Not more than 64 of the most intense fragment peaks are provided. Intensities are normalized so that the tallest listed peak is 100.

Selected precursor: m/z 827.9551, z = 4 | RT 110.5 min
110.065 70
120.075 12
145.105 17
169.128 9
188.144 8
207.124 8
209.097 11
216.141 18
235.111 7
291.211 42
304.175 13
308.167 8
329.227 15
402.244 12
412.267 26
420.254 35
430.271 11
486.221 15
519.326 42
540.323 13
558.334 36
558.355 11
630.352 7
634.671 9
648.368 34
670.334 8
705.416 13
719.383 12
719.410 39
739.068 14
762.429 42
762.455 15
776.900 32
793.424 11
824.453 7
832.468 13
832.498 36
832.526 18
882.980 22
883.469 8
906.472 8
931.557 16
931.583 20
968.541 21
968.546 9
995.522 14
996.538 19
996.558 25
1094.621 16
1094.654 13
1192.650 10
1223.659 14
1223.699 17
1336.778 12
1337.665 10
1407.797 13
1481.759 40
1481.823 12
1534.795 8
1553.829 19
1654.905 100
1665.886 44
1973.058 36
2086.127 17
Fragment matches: {"291.211": "y1 +K(+144.10)", "420.254": "y2 +E", "519.326": "y3 +V", "648.368": "y4 +E", "719.410": "y5 +A", "832.498": "y6 +L", "931.557": "y7 +V", "1094.621": "y8 +Y", "1223.659": "y9 +E", "1407.797": "y11 +AL", "329.227": "b2 +(+144.10)-AL", "430.271": "b3 +T", "558.334": "b4 +Q", "705.416": "b5 +F", "762.429": "b6 +G", "996.538": "b8 +PH", "1192.650": "b10 +PV", "1481.759": "b13 +SSD", "776.900": "b14^2 +A", "1665.886": "b15 +L", "882.980": "b16^2 +V", "634.671": "b17^3 +H", "1973.058": "b18 +A", "2086.127": "b19 +L", "739.068": "b20^3 +E", "793.424": "b21^3 +Y", "402.244": "y2-18", "630.352": "y4-18", "412.267": "b3-18", "540.323": "b4-18", "1534.795": "b14-18", "968.546": "a8", "1654.905": "precursor^2", "486.221": "int PVSSD"}
Peptide: (+144.10)-ALTQFGPHPVSSDALVHALEYVLAEVEK(+144.10)
Match probability: 99%
Mods: an iTRAQ 4-plex tag on the N-terminus and an iTRAQ 4-plex tag on K28 | Precursor mass error: +6.5 ppm | Intensity explained: 66% | Backbone bonds with an ion: 22 of 27 | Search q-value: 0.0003 | Neutral mass: 3307.791 Da

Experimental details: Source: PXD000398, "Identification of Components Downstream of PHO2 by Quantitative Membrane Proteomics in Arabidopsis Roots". The sample was taken from Arabidopsis thaliana. Recorded for this sample: material: root; fraction: SCX fraction 48. For digestion, trypsin was used. Note that the instrument was TripleTOF 5600.